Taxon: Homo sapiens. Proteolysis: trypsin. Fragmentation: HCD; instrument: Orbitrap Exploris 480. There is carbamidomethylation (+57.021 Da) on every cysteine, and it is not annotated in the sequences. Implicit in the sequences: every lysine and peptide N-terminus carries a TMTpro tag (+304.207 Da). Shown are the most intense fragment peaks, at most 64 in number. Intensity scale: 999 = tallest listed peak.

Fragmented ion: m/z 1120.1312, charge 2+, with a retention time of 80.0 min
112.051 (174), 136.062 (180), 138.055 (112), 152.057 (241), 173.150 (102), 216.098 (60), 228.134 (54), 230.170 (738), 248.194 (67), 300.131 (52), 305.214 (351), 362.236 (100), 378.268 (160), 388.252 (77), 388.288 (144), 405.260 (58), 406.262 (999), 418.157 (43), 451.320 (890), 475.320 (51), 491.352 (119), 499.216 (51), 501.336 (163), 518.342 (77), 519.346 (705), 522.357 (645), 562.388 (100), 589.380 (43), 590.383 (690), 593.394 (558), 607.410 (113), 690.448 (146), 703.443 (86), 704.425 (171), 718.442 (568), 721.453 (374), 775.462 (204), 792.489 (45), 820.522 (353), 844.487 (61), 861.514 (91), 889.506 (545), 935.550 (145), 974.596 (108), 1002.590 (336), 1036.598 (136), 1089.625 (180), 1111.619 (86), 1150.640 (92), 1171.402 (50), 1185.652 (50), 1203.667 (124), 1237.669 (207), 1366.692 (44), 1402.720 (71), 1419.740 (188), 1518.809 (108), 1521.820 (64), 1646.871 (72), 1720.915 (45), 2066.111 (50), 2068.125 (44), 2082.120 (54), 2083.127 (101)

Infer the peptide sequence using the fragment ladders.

Precursor m/z 1120.1312 at 2+ works out to 2238.248 Da neutral mass.

y ladder, read from the C-terminal end, beginning with water plus a proton (19.018):
y1 451.320: +432.302 = K(+304.21)
y2 522.357: +71.037 = A
y3 593.394: +71.037 = A
y4 721.453: +128.059 = Q
y5 820.522: +99.069 = V
y6 935.550: +115.028 = D
y7 1036.598: +101.048 = T
y8 1150.640: +114.042 = N
y9 1237.669: +87.029 = S
y? 1521.820: +284.151 = a gap (could be Q + R, in either order)
y? 1720.915: +199.095 = a gap (could be A + Q, in either order)
Remaining mass between the last y ion and MH+: 518.34 = a gap (could be L/I + T, after taking off the terminal +304.21, in either order)

The b-ion series, read from the N-terminus, with a start of 1.007 (one proton):
b1 406.262: +405.255 = T with the terminal +304.21
b2 519.346: +113.084 = L/I
b3 590.383: +71.037 = A
b4 718.442: +128.059 = Q
b5 775.462: +57.020 = G
b6 889.506: +114.044 = N
b7 1002.590: +113.084 = L/I
b8 1089.625: +87.035 = S
b9 1203.667: +114.042 = N
b11 1419.740: +216.073 = a gap (could be D + T, or E + S, in either order)
b12 1518.809: +99.069 = V
b13 1646.871: +128.062 = Q
Gap between the last b ion and the whole peptide (MH+, less water): 574.37 = a gap, not read here

Answer: the peptide is TIAQGNLSNTDVQAAK, with calculated mass 2238.247 Da. The mass differences alone cannot distinguish L from I.

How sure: 99%
Fragment assignments:
216.098 → int(NT)
228.134 → int(NL)
300.131 → int(QGN)
305.214 → whole tag
378.268 → a1
406.262 → b1
418.157 → int(SNTD)
451.320 → y1
491.352 → a2
501.336 → b2-H2O
519.346 → b2
522.357 → y2
562.388 → a3
590.383 → b3
593.394 → y3
690.448 → a4
703.443 → y4-H2O
704.425 → y4-NH3
718.442 → b4
721.453 → y4
775.462 → b5
820.522 → y5
861.514 → a6
889.506 → b6
935.550 → y6
974.596 → a7
1002.590 → b7
1036.598 → y7
1089.625 → b8
1111.619 → precursor-NH3^2
1150.640 → y8
1185.652 → b9-H2O
1203.667 → b9
1237.669 → y9
1402.720 → b11-NH3
1419.740 → b11
1518.809 → b12
1521.820 → y12
1646.871 → b13
1720.915 → y14